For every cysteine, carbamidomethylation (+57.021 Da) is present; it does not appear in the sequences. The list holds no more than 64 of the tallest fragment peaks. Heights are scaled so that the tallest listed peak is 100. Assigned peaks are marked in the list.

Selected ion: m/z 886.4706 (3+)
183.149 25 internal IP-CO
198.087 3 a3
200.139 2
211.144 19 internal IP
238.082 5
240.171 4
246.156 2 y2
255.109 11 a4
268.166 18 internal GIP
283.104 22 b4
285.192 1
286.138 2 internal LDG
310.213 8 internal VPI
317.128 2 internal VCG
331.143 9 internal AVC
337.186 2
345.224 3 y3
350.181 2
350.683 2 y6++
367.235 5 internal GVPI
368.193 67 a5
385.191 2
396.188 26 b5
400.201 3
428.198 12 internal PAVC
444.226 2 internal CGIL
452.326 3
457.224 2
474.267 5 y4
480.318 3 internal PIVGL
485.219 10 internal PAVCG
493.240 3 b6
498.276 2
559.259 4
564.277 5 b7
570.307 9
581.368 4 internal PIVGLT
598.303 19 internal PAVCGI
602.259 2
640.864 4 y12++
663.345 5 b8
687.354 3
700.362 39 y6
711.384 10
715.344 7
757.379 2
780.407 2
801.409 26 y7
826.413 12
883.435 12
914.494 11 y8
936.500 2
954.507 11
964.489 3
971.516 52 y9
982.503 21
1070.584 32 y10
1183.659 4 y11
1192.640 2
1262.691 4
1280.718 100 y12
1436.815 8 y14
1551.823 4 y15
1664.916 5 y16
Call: (-17.03)-QGGGIPAVCGILDGVPIVGLTPEEVAR
Reliability: 0.99
Not ruled out: nothing close
PTMs: cyclisation to pyroglutamate on the N-terminus | Cleavages seen: 18 of 26 | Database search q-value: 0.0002

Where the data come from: The material is from Verticillium dahliae JR2. Enzymatic digestion was performed using trypsin. Mass spectrometer used: Q Exactive HF. Fragments with a clear isotope pattern were recalculated as singly charged ions.